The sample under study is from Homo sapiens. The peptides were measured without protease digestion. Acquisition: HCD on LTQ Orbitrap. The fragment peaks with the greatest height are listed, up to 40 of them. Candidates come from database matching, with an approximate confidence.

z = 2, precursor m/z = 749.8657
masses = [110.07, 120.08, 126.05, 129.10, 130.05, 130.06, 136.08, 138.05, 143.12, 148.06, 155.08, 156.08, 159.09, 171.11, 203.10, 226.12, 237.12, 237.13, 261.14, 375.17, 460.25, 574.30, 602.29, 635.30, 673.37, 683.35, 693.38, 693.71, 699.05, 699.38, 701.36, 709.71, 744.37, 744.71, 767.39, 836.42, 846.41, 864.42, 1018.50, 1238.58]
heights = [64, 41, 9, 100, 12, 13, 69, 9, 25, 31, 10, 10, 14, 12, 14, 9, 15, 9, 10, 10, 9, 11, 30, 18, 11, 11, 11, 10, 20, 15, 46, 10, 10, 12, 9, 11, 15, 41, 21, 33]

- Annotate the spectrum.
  [(148.06, "y1"), (261.14, "y2"), (635.30, "y6"), (602.29, "b5"), (701.36, "b6"), (864.42, "b7"), (1018.50, "b9"), (1238.58, "b11"), (130.05, "y1-H2O"), (683.35, "b6-H2O"), (846.41, "b7-H2O"), (237.12, "a2"), (574.30, "a5"), (673.37, "a6"), (836.42, "a7"), (143.12, "GI-CO internal"), (155.08, "PG internal"), (171.11, "GI internal"), (237.13, "HV internal"), (375.17, "PGYG internal"), (110.07, "H immonium"), (136.08, "Y immonium")]

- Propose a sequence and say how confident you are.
  TYSIHVYPGYGIE
Chance of being right: 99%

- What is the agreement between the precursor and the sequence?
  The deviation from the calculated m/z of 749.8643 is +1.9 ppm.